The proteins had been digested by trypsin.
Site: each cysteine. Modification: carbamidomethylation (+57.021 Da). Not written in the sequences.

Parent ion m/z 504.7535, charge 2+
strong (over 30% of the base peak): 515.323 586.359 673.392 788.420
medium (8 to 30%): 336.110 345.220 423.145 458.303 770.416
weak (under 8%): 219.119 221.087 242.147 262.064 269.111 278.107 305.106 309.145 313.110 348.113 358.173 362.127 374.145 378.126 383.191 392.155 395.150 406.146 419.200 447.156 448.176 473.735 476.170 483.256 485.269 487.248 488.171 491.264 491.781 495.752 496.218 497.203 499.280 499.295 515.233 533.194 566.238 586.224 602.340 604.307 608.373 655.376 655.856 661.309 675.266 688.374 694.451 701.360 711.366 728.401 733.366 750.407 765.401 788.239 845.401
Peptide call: GYDSAGIAVR [0.50] or GYDSAGLAVR [0.50]
Precursor neutral mass: 1007.492 Da
Ions assigned (top candidate): 221.087 [b2], 242.147 [int. AGI], 336.110 [b3], 345.220 [y3], 395.150 [a4], 423.145 [b4], 458.303 [y4], 476.170 [b5-H2O], 495.752 [precursor-H2O(2+)], 515.323 [y5], 533.194 [b6-H2O], 586.359 [y6], 655.376 [y7-H2O], 673.392 [y7], 788.420 [y8]